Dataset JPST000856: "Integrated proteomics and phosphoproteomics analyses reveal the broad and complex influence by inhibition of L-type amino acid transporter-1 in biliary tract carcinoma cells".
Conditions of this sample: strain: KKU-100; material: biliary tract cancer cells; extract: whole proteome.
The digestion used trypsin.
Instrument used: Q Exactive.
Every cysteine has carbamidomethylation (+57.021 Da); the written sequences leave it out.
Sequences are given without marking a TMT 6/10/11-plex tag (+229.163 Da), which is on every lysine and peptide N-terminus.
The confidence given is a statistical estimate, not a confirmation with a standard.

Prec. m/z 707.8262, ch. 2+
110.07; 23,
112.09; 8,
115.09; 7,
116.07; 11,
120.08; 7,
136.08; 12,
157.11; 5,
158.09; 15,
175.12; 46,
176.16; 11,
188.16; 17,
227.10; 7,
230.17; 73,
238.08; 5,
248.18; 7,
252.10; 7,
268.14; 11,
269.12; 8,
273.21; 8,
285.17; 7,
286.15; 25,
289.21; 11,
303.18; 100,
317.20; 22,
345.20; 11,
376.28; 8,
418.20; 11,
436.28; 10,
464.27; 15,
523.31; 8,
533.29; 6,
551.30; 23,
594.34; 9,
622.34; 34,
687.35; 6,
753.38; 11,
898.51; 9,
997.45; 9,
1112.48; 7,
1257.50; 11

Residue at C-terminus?
Arginine, R.

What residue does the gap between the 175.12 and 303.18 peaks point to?
The difference is 128.06, which corresponds to glutamine (Q), residue mass 128.06.

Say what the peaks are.
m/z 175.12: y1
m/z 303.18: y2
m/z 418.20: y3
m/z 317.20: b1
m/z 464.27: b2
m/z 551.30: b3
m/z 622.34: b4
m/z 753.38: b5
m/z 997.45: b7
m/z 1112.48: b8
m/z 157.11: y1-H2O
m/z 158.09: y1-NH3
m/z 285.17: y2-H2O
m/z 286.15: y2-NH3
m/z 533.29: b3-H2O
m/z 289.21: a1
m/z 436.28: a2
m/z 523.31: a3
m/z 594.34: a4
m/z 112.09: imm R-NH3
m/z 120.08: imm F
m/z 230.17: whole tag

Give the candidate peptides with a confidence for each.
SFSAMEDDQR
Conf.: 99%
Next best: none close

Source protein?
Serine protease FAM111B (FAM111B, Q6SJ93), residues 11 to 20.